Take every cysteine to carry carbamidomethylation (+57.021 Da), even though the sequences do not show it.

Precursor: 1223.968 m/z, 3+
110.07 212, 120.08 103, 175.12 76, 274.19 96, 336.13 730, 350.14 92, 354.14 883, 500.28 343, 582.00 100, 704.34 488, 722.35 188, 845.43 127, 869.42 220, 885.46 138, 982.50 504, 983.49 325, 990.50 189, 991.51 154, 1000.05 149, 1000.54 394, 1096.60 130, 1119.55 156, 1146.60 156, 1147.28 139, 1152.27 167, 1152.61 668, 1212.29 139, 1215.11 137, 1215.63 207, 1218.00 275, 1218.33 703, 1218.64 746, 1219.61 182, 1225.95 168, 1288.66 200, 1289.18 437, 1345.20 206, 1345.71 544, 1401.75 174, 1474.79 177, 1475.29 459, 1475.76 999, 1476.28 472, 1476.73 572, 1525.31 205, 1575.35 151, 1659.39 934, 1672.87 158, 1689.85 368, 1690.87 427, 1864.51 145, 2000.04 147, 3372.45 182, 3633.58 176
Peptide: ESHPATVFILFSDLNPLVTLGGNKESFQQPEVR (90%)
Calculated mass: 3668.8839 Da
Matched intensity: 38%
Source protein: NAD-capped RNA hydrolase NUDT12 (NUDT12, Q9BQG2)
Protein positions: 143-175
Order not shown by the fragments: E1-H3, P4-V7, L10-N15, P16-V18, T19-K24, S26-Q29, P30-E31
Assigned peaks:
m/z 110.07: immonium H
m/z 120.08: immonium F
m/z 175.12: y1
m/z 274.19: y2
m/z 336.13: b3-H2O
m/z 354.14: b3
m/z 500.28: y4
m/z 704.34: b7-H2O
m/z 722.35: b7
m/z 845.43: y15++
m/z 869.42: b8
m/z 885.46: y7-H2O
m/z 982.50: b9
m/z 990.50: y8
m/z 991.51: y18-NH3++
m/z 1000.05: y18++
m/z 1119.55: y9
m/z 1146.60: b22-NH3++
m/z 1474.79: y26++
m/z 1475.29: y26++ isotope
m/z 1689.85: y15
m/z 1690.87: y15 isotope

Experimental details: The sample was obtained from Homo sapiens. Digestion enzyme: trypsin. Method used for fragmentation: HCD.